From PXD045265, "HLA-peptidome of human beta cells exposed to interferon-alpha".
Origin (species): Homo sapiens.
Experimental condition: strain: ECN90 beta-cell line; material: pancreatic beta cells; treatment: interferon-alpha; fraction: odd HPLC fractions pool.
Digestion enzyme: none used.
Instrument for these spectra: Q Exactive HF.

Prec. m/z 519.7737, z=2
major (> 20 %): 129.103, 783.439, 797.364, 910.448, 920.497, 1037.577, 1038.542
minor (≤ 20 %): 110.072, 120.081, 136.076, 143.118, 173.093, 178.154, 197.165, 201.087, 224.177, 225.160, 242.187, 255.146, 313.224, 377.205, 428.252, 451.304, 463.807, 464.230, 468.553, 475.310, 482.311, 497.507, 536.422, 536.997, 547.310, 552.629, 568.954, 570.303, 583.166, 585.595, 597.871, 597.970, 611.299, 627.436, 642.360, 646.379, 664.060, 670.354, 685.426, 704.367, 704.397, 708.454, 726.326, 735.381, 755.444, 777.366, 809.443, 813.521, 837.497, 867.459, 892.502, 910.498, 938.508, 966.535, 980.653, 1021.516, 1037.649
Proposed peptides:
  KLADFGMTR (confidence 99%)
Calculated mass: 1037.5328 Da
Explained intensity: 39%
Cleavages seen: 5 of 8
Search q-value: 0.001
Source protein: Serine/threonine-protein kinase SBK1 (SBK1, Q52WX2)
Protein's organism: Homo sapiens
Measured neutral mass: 1037.533 Da
Assignments: [(464.230, "y4"), (611.299, "y5"), (726.326, "y6"), (797.364, "y7"), (910.448, "y8"), (242.187, "b2"), (313.224, "b3"), (428.252, "b4"), (224.177, "b2-18"), (225.160, "b2-17"), (1038.542, "precursor"), (120.081, "immonium F")]